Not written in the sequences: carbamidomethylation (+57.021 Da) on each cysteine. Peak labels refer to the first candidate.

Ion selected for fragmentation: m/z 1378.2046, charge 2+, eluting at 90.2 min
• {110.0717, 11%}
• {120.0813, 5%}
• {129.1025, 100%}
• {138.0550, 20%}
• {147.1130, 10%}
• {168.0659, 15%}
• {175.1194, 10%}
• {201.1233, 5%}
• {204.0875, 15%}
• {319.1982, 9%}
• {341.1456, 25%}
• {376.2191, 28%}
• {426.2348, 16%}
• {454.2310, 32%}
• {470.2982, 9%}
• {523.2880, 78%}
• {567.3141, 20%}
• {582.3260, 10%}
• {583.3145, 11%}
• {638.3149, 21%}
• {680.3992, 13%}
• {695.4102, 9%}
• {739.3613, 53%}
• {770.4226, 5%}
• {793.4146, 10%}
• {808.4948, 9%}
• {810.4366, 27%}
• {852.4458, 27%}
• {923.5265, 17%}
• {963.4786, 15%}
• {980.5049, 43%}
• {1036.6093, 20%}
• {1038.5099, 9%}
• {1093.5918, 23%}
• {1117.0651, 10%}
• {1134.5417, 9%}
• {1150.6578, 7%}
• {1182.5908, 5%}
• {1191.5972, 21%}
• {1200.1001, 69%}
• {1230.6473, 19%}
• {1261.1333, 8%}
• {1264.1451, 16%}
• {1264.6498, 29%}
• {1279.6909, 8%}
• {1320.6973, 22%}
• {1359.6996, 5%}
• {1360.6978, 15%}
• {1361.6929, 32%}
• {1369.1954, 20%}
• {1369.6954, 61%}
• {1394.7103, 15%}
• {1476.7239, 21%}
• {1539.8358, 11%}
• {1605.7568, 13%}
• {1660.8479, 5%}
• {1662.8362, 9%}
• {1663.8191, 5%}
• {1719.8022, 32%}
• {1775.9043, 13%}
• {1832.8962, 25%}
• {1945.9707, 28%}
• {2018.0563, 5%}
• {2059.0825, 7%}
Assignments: [(110.07, "immonium H"), (120.08, "immonium F"), (129.10, "y1-H2O"), (147.11, "y1"), (201.12, "a2"), (319.20, "y3"), (341.15, "internal PEN"), (376.22, "y4"), (454.23, "internal PENI"), (523.29, "y5"), (567.31, "internal PENIL"), (583.31, "b5"), (638.31, "y6"), (680.40, "internal PENILL"), (739.36, "y7"), (793.41, "b7-NH3"), (810.44, "b7"), (852.45, "y8"), (923.53, "b8"), (963.48, "y9-NH3"), (980.50, "y9"), (1036.61, "b9"), (1093.59, "y10"), (1117.07, "b19++"), (1150.66, "b10"), (1191.60, "y21-NH3++"), (1200.10, "y21++"), (1230.65, "y11"), (1261.13, "b22-NH3++"), (1264.15, "y22++"), (1264.65, "y22++ iso1"), (1279.69, "b11"), (1320.70, "y23++"), (1361.69, "y12"), (1369.20, "parent-H2O++"), (1369.70, "parent-NH3++"), (1394.71, "b12"), (1476.72, "y13"), (1605.76, "y14"), (1662.84, "b14"), (1719.80, "y15"), (1775.90, "b15"), (1832.90, "y16"), (1945.97, "y17")]
Best match: DLKPENILLNEDMHIQITDFGTAK
Conf.: 99%
Formula: C121H195N31O40S
Precursor mass error: +1.7 ppm
Neutral mass: 2754.395 Da
Order not shown by the fragments: P4-E5, N6-I7, T22-A23

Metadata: The biological material was derived from Homo sapiens. Proteins were cut into peptides with trypsin. The fragmentation method was HCD.